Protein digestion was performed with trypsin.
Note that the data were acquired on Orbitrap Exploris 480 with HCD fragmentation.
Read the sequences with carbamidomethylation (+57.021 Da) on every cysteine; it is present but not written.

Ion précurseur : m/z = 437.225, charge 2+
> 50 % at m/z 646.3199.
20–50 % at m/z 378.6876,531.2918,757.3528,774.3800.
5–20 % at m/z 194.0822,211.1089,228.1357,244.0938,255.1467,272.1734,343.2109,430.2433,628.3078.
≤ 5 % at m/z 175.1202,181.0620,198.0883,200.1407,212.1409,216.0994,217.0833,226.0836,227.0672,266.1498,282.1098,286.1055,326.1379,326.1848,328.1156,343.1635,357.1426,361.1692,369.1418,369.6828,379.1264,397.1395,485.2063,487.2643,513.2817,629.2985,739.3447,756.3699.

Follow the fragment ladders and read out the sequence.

From precursor m/z 437.225 and charge 2+, the neutral mass comes to 872.435 Da.

y-ion ladder, read starting at the C-terminus, from H2O plus a proton (19.018):
y1 175.1202: +156.1024 = R
y2 272.1734: +97.0532 = P
y3 343.2109: +71.0375 = A
y4 430.2433: +87.0324 = S
y5 531.2918: +101.0485 = T
y6 646.3199: +115.0281 = D
y7 774.3800: +128.0601 = Q
From the last y ion up to MH+: 99.06 = V

Start at 1.007 (a proton) and follow the b series from the N-terminus:
b2 228.1357: +227.1284 = possibly A + R, or L/I + N, or Q + V
b3 343.1635: +115.0278 = D

The match is the peptide VQDTSAPR. Its calculated mass is 872.435 Da.

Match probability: 99%
Assignments: 175.1202 -> y1, 200.1407 -> a2, 211.1089 -> b2-NH3, 216.0994 -> internal QD-CO, 217.0833 -> internal DT, 228.1357 -> b2, 244.0938 -> internal QD, 255.1467 -> y2-NH3, 266.1498 -> y5²⁺, 272.1734 -> y2, 326.1379 -> b3-NH3, 326.1848 -> y3-NH3, 343.1635 -> b3, 343.2109 -> y3, 378.6876 -> y7-H2O²⁺, 430.2433 -> y4, 513.2817 -> y5-H2O, 531.2918 -> y5, 628.3078 -> y6-H2O, 629.2985 -> y6-NH3, 646.3199 -> y6, 756.3699 -> y7-H2O, 757.3528 -> y7-NH3, 774.3800 -> y7